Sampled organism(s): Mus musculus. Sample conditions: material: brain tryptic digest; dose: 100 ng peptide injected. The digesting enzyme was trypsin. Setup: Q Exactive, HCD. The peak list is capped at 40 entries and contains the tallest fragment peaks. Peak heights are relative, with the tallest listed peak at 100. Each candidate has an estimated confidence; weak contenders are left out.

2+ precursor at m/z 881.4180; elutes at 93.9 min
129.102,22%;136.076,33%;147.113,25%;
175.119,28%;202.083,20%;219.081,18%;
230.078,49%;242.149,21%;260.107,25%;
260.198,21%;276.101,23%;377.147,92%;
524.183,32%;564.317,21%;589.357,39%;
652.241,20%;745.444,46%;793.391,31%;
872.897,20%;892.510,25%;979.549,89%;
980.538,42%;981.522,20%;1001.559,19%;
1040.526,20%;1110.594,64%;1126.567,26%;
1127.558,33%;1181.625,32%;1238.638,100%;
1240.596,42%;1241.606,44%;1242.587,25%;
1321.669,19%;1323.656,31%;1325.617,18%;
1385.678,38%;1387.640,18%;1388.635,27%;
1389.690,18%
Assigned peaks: 147.113 y1; 260.198 y2; 589.357 y5; 745.444 y7; 892.510 y8; 979.549 y9; 1110.594 y10; 1181.625 y11; 1238.638 y12; 1385.678 y13; 230.078 b2; 377.147 b3; 524.183 b4; 652.241 b6; 129.102 y1-H2O; 202.083 a2; 872.897 prec-NH3(2+); 219.081 internal MS; 260.107 internal GAM; 276.101 internal M[+15.9949]GA
Best match: NDFM[+15.9949]GAMSFGVSELLK (firm)
Modifications: oxidation on M4
Chemical formula: C77H120N18O25S2
Calculated mass: 1760.8113 Da
Error: +5.7 ppm
Matched intensity: 60%
Order taken from the database: N1-D2, G10-V11, S12-L14